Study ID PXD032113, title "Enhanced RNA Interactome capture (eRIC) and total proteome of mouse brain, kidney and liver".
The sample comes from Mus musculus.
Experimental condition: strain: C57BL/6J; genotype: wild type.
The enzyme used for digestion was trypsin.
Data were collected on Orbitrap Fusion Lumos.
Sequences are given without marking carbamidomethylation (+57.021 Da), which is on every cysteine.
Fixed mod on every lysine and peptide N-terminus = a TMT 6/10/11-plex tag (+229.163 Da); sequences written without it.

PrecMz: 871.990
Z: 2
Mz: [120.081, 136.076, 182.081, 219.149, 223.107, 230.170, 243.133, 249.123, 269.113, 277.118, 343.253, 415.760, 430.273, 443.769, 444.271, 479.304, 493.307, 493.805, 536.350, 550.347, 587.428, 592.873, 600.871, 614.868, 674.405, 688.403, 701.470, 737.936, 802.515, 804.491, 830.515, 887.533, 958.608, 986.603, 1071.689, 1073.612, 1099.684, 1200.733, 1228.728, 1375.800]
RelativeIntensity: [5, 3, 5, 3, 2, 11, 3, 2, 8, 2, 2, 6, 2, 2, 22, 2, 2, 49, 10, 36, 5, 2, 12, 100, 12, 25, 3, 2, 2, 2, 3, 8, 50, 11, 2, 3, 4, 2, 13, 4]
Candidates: {"KNEGVIEFVSY": "99%"}
Modifications: only the fixed ones | Matched intensity: 81% | Backbone bonds with an ion: 10 of 10 | Source protein: Serine/arginine-rich splicing factor 4 (Srsf4, Q8VE97) | Observed mass: 1741.965 Da | Specificity: one end was not made by the enzyme | Order not shown by the fragments: none
Matched peaks: b7²⁺ at 614.868; a5 at 958.608; b5²⁺ at 493.805; b6²⁺ at 550.347; b8²⁺ at 688.403; b7 at 1228.728; cleaved tag at 230.170; b5 at 986.603; b4 at 887.533; y2 at 269.113; imm F at 120.081; y1 at 182.081; b1 at 587.428; b6 at 1099.684; b8 at 1375.800; int(IE) at 243.133; b3 at 830.515; b2 at 701.470; imm Y at 136.076; a7 at 1200.733; b9²⁺ at 737.936; int(EF-CO) at 249.123; a3 at 802.515; a6 at 1071.689; int(EF) at 277.118